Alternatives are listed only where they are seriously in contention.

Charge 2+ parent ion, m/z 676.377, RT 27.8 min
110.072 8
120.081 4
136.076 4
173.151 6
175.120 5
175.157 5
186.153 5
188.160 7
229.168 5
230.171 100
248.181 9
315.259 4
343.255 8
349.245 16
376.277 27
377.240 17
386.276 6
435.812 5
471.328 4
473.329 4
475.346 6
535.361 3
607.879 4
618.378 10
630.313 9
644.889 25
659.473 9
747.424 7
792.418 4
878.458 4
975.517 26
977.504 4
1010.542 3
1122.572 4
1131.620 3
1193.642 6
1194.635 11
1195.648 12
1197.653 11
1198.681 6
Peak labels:
376.277 y1
618.378 y4
747.424 y5
878.458 y6
975.517 y7
377.240 b1
349.245 a1
120.081 immonium F
230.171 whole tag
Proposed peptide: [+229.1629]-FPMEGGQK[+229.1629], 0.99
Modifications: a TMT 6/10/11-plex tag on the N-terminus and a TMT 6/10/11-plex tag on K8; Elemental formula: C55[13C]8H100N12[15N]2O16S; Calculated mass: 1350.7372 Da; Intensity explained: 51%; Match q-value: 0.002; Protein: SH3 and PX domain-containing protein 2B (SH3PXD2B, A1X283); Protein positions: 59-66; Taxon: Homo sapiens; Observed mass: 1350.739 Da

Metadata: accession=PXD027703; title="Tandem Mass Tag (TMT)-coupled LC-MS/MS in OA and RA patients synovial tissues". Material from Homo sapiens was analysed. Sample details: run type: fraction series; material: synovial tissue; mixed groups: rheumatoid arthritis pools and osteoarthritis pools; extract: high pH reversed-phase peptide fraction. Digest: trypsin. Fragment spectra were generated by HCD and measured on Q Exactive.